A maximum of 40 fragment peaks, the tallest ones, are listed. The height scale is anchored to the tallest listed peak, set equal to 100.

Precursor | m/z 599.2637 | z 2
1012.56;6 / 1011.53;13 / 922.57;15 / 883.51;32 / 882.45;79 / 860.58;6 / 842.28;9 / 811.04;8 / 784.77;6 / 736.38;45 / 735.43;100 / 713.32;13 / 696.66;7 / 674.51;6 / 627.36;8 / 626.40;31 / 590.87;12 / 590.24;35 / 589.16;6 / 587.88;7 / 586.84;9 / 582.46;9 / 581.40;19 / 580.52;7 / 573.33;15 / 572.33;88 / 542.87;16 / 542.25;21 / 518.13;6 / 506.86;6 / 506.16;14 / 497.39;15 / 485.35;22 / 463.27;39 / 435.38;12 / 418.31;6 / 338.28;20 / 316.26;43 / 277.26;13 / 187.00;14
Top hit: DAEFYSFYR
Certainty: 99%
Modified residues: none
Monoisotopic mass: 1196.5138 Da
Precursor error: -0.8 ppm
Matched intensity: 76%
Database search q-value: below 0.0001
Precursor neutral mass: 1196.513 Da
Peak identities:
- 187.00: b(2)
- 316.26: b(3)
- 338.28: y(2)
- 463.27: b(4)
- 485.35: y(3)
- 497.39: y(7)-H2O++
- 506.16: y(7)++
- 572.33: y(4)
- 573.33: y(4) iso1
- 590.24: precursor-H2O++
- 626.40: b(5)
- 627.36: b(5) iso1
- 713.32: b(6)
- 735.43: y(5)
- 736.38: y(5) iso1
- 860.58: b(7)
- 882.45: y(6)
- 883.51: y(6) iso1
- 1011.53: y(7)
- 1012.56: y(7) iso1

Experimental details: The study's record names Bathymodiolus thermophilus and Bathymodiolus azoricus. The sample: material: gill tissue. Proteolysis: trypsin. Fragment masses are of low resolution, good to about 0.5 m/z.